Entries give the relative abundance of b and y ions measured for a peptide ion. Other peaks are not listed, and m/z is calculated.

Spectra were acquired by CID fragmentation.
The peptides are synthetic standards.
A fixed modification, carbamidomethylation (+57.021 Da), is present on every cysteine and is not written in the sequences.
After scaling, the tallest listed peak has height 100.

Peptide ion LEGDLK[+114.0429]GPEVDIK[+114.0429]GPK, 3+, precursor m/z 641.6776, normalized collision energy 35
```
243.13 <17> <b2>
244.17 <3> <y2>
272.17 <2> <y4 2+>
300.16 <6> <b3>
301.19 <16> <y3>
328.71 <4> <y5 2+>
385.71 <2> <b6 2+>
386.22 <2> <y6 2+>
414.22 <2> <b7 2+>
415.18 <7> <b4>
435.76 <6> <y7 2+>
462.74 <3> <b8 2+>
500.28 <7> <y8 2+>
527.26 <10> <b9 2+>
528.27 <15> <b5>
543.32 <15> <y4>
548.80 <17> <y9 2+>
577.31 <54> <y10 2+>
634.31 <7> <b11 2+>
656.41 <9> <y5>
690.85 <12> <b12 2+>
698.38 <32> <y11 2+>
754.93 <31> <y12 2+>
770.40 <19> <b6>
771.44 <27> <y6>
811.92 <25> <b13 2+>
827.43 <6> <b7>
840.43 <3> <b14 2+>
840.95 <100> <y14 2+>
870.50 <7> <y7>
888.96 <8> <b15 2+>
905.47 <34> <y15 2+>
999.55 <2> <y8>
1053.52 <2> <b9>
1096.60 <3> <y9>
1152.59 <1> <b10>
1153.62 <8> <y10>
```

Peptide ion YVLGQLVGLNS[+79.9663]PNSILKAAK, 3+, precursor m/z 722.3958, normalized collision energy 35
```
263.14 <15> <b2>
376.22 <3> <b3>
417.28 <1> <y4>
471.29 <3> <y9 2+>
561.30 <3> <b5>
611.81 <4> <y11 2+>
643.45 <2> <y6>
668.36 <4> <y12 2+>
674.39 <8> <b6>
696.87 <36> <y13 2+>
746.40 <12> <y14 2+>
773.46 <3> <b7>
802.94 <21> <y15 2+>
830.48 <1> <b8>
866.97 <2> <y16 2+>
895.48 <36> <y17 2+>
941.58 <2> <y9>
943.56 <8> <b9>
952.02 <100> <y18 2+>
1001.56 <5> <y19 2+>
```

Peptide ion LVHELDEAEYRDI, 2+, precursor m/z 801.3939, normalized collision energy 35
```
350.22 <11> <b3>
403.23 <8> <y3>
479.26 <14> <b4>
566.29 <22> <y4>
592.35 <14> <b5>
678.33 <32> <b11 2+>
695.34 <100> <y5>
707.37 <17> <b6>
735.85 <36> <b12 2+>
744.85 <8> <y12 2+>
766.37 <16> <y6>
836.41 <9> <b7>
895.42 <22> <y7>
907.45 <10> <b8>
1010.44 <29> <y8>
1036.49 <17> <b9>
1123.53 <29> <y9>
1199.56 <7> <b10>
1252.57 <21> <y10>
1389.63 <5> <y11>
```

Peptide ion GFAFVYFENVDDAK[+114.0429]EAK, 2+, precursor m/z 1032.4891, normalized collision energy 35
```
347.19 <6> <y3>
423.20 <12> <b4>
495.25 <2> <y8 2+>
522.27 <17> <b5>
589.33 <14> <y4>
660.37 <28> <y5>
685.33 <20> <b6>
690.33 <3> <y11 2+>
771.86 <12> <y12 2+>
775.39 <29> <y6>
821.39 <14> <y13 2+>
832.40 <15> <b7>
859.40 <1> <b14 2+>
890.42 <66> <y7>
894.93 <13> <y14 2+>
930.44 <8> <y15 2+>
959.44 <2> <b16 2+>
961.45 <16> <b8>
989.49 <28> <y8>
1003.98 <2> <y16 2+>
1075.49 <5> <b9>
1103.53 <73> <y9>
1174.56 <22> <b10>
1232.58 <64> <y10>
1289.58 <9> <b11>
1379.64 <90> <y11>
1404.61 <9> <b12>
1475.65 <7> <b13>
1542.71 <100> <y12>
1641.78 <17> <y13>
1717.79 <11> <b14>
1788.84 <2> <y14>
1846.83 <9> <b15>
1917.87 <4> <b16>
```